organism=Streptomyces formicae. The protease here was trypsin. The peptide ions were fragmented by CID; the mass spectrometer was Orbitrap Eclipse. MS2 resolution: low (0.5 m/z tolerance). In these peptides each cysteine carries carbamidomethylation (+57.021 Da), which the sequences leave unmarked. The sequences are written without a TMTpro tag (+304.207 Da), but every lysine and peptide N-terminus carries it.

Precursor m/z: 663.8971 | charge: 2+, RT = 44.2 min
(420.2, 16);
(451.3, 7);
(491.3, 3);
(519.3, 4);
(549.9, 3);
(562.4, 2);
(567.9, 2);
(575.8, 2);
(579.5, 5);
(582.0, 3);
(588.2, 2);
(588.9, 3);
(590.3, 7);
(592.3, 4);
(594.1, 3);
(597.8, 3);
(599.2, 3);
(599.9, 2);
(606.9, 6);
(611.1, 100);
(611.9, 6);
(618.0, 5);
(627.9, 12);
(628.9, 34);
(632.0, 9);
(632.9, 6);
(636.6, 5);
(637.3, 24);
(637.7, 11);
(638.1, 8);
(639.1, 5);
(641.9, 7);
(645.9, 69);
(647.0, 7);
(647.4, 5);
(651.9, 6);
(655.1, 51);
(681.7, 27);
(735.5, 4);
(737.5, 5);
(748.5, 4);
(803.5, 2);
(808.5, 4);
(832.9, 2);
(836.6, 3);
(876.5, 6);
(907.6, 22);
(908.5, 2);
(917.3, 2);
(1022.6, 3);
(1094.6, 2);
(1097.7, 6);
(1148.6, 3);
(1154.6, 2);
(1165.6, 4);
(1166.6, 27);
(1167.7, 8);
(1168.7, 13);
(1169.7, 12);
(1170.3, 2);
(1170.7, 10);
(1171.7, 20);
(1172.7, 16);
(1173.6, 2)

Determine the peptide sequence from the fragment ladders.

A precursor at m/z 663.8971 with charge 2+ means a neutral mass of 1325.780 Da.

y series, C-terminal residue first, counted from water plus a proton (19.018):
y1 451.3: +432.3 = K(+304.21)
y2 579.5: +128.2 = Q
y4 737.5: +158.0 = possibly A + S, or G + T
y5 808.5: +71.0 = A
y6 907.6: +99.1 = V
Intact peptide (MH+) less the final y ion: 419.2 = D with the terminal +304.21

From a start of one proton (1.007), the b ions read from the N-terminal end:
b1 420.2: +419.2 = D with the terminal +304.21
b2 519.3: +99.1 = V
b3 590.3: +71.0 = A
b4 647.4: +57.1 = G
b5 748.5: +101.1 = T
b6 876.5: +128.0 = Q
Gap between the last b ion and the whole peptide (MH+, less water): 432.3 = K(+304.21)

The spectrum matches DVAGTQK, whose calculated mass is 1325.780 Da.

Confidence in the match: 99%
Fragment assignments: 451.3 = y1, 579.5 = y2, 737.5 = y4, 808.5 = y5, 907.6 = y6, 420.2 = b1, 519.3 = b2, 590.3 = b3, 647.4 = b4, 748.5 = b5, 876.5 = b6, 491.3 = a2, 655.1 = parent-H2O²⁺, 908.5 = y6 13C